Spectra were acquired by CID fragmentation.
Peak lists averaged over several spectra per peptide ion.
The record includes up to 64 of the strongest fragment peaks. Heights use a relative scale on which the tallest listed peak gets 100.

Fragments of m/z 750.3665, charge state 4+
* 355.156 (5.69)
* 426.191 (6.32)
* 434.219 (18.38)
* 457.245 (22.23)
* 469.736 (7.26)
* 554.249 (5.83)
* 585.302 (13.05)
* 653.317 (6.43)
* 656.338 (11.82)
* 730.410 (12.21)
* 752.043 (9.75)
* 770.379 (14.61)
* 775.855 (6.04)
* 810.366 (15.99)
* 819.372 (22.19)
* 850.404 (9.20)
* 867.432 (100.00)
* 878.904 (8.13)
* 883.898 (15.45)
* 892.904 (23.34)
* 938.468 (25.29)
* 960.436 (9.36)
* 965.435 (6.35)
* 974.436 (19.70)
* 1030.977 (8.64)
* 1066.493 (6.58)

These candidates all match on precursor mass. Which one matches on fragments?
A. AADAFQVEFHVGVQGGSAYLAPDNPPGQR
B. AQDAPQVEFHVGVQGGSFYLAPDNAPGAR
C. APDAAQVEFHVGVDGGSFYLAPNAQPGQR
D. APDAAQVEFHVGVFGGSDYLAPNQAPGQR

Answer: C

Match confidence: 99%
Ions assigned: 867.432 -> y8; 938.468 -> y9; 892.904 -> b18++; 457.245 -> y4; 819.372 -> b17++; 974.436 -> b19++; 434.219 -> y8++; 810.366 -> b17-H2O++; 883.898 -> b18-H2O++; 770.379 -> y7; 585.302 -> y5; 656.338 -> y6; 850.404 -> y8-NH3; 1030.977 -> b20++; 469.736 -> y9++; 653.317 -> b7; 965.435 -> b19-H2O++; 426.191 -> b5; 775.855 -> b16++; 554.249 -> b6; 355.156 -> b4